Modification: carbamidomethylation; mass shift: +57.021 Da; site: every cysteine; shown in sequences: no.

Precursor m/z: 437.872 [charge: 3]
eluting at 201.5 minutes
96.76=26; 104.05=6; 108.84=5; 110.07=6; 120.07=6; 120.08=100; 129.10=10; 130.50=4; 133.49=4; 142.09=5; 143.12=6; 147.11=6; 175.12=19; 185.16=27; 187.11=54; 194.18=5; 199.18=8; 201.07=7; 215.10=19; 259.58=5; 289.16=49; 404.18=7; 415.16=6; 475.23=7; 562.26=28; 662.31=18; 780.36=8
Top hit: DVMSVAFSADNR, 99%
Monoisotopic mass: 1310.5925 Da
Bonds covered: 7 of 11
Measured neutral mass: 1310.594 Da
Order not fixed by the main ion series: D1-V2, M3-V5, A6-F7
Peak assignments:
104.05	M immonium
120.08	F immonium
175.12	y_1
187.11	a_2
215.10	b_2
289.16	y_2
404.18	y_3
415.16	b_4-H2O
475.23	y_4
562.26	y_5
780.36	y_7

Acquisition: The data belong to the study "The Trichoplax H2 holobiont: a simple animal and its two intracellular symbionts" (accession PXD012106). Species of origin: Trichoplax sp. H2. Recorded for this sample: material: whole animals. Cleaved with trypsin. Instrument: Q Exactive (fragmentation by HCD).